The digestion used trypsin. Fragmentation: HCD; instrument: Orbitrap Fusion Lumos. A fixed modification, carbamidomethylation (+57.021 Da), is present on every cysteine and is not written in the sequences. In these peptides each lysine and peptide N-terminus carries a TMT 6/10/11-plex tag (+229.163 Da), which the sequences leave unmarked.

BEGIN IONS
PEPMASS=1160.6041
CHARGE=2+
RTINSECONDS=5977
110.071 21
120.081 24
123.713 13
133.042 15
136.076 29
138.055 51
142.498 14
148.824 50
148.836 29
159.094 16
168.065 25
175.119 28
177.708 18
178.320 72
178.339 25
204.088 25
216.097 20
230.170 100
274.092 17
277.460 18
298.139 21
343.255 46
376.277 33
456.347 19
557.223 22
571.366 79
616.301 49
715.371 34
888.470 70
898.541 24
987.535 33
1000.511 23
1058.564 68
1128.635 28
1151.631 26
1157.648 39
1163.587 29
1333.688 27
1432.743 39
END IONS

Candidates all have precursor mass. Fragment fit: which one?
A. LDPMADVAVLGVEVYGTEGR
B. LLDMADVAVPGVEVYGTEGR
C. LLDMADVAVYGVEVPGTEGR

C
b and y ion matches: 2 for A, 11 for B and 14 for C.

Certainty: very strong
Peaks accounted for: y1 (175.119) | y6 (616.301) | y7 (715.371) | y10 (1000.511) | y11 (1163.587) | y13 (1333.688) | y14 (1432.743) | b1 (343.255) | b2 (456.347) | b3 (571.366) | b6 (888.470) | b7 (987.535) | b8 (1058.564) | b9 (1157.648) | imm(Y) (136.076) | tag ion (230.170)